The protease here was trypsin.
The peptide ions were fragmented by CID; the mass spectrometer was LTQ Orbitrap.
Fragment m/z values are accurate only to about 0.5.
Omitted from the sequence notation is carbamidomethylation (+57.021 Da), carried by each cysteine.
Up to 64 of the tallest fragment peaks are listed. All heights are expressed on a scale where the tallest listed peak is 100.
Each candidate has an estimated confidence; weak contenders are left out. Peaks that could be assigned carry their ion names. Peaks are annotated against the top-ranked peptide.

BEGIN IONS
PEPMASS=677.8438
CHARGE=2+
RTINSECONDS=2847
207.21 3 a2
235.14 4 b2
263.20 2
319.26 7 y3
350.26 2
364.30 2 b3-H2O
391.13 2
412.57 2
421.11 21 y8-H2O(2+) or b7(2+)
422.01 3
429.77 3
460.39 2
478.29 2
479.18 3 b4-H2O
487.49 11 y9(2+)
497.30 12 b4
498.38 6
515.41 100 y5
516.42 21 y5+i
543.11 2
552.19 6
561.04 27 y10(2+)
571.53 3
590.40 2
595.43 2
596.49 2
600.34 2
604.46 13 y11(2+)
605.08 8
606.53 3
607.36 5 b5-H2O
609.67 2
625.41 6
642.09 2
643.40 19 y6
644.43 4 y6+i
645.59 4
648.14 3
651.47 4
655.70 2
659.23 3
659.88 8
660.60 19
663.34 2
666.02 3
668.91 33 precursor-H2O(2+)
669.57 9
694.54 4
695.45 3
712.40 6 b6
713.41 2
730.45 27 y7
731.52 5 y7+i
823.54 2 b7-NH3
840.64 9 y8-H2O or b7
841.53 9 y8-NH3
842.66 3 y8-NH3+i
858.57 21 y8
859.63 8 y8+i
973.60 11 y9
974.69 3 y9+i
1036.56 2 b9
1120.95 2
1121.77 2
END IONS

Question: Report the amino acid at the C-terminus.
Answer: It is arginine (R).

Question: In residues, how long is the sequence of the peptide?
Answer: It contains 12 residues.

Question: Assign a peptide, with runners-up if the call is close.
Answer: FSFDQSKPVGSR
Confidence: very high

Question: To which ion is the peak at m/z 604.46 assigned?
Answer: You are looking at y11(2+) at m/z 604.46, which corresponds to the last 11 residues (SFDQSKPVGSR), charge 2+.

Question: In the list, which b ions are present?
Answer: b2, b4, b6 and b9.

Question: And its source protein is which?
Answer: LysM peptidoglycan-binding domain-containing protein (GFL91_11110, A0A8I2KGJ3, Rhizobium leguminosarum), residues 445 to 456.

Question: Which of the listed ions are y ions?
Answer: y3, y5, y6, y7, y8, y9, y10 and y11.